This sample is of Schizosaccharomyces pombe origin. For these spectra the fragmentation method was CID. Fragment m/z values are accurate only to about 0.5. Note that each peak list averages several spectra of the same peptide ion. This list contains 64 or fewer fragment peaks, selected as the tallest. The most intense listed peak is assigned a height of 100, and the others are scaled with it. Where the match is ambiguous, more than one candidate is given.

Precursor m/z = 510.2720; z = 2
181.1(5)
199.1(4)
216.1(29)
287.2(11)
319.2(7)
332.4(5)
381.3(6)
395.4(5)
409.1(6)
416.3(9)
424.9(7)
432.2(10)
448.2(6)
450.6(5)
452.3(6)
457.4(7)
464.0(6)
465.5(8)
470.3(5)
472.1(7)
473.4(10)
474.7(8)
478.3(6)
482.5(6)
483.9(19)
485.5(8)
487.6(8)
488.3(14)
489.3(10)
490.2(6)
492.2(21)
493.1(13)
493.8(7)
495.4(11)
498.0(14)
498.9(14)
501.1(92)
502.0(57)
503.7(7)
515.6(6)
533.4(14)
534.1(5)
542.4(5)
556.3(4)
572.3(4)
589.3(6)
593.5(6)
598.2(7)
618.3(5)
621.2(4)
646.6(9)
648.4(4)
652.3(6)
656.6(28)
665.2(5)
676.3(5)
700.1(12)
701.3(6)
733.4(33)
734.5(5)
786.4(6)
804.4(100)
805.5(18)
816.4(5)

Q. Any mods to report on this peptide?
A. No.

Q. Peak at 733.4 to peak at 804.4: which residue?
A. They sit 71.0 apart, and that matches alanine (A) (residue mass 71.0).

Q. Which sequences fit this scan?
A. {"SQASLTLDGK": "99%"}

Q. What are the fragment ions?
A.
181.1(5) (none)
199.1(4) (b2-NH3)
216.1(29) (b2)
287.2(11) (b3)
319.2(7) (y3)
332.4(5) (none)
381.3(6) (none)
395.4(5) (none)
409.1(6) (none)
416.3(9) (none)
424.9(7) (none)
432.2(10) (y4)
448.2(6) (none)
450.6(5) (none)
452.3(6) (none)
457.4(7) (none)
464.0(6) (none)
465.5(8) (none)
470.3(5) (b5-NH3)
472.1(7) (none)
473.4(10) (none)
474.7(8) (none)
478.3(6) (none)
482.5(6) (none)
483.9(19) (none)
485.5(8) (none)
487.6(8) (none)
488.3(14) (none)
489.3(10) (none)
490.2(6) (none)
492.2(21) (none)
493.1(13) (none)
493.8(7) (none)
495.4(11) (none)
498.0(14) (none)
498.9(14) (none)
501.1(92) (p-H2O++)
502.0(57) (none)
503.7(7) (none)
515.6(6) (none)
533.4(14) (y5)
534.1(5) (none)
542.4(5) (none)
556.3(4) (none)
572.3(4) (none)
589.3(6) (none)
593.5(6) (none)
598.2(7) (none)
618.3(5) (none)
621.2(4) (none)
646.6(9) (y6)
648.4(4) (none)
652.3(6) (none)
656.6(28) (none)
665.2(5) (none)
676.3(5) (none)
700.1(12) (none)
701.3(6) (none)
733.4(33) (y7)
734.5(5) (y7 13C)
786.4(6) (y8-H2O)
804.4(100) (y8)
805.5(18) (y8 13C)
816.4(5) (b8)

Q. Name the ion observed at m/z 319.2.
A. mz=319.2; ion=y3; description=the last 3 residues (DGK), charge 1+

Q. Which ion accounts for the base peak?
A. m/z 804.4 is assigned as y8, that is, the last 8 residues (ASLTLDGK), charge 1+.

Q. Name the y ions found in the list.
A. y3, y4, y5, y6, y7 and y8.

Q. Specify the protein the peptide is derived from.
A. Survival factor 2 (svf2, Q9HGN8), residues 225 to 234.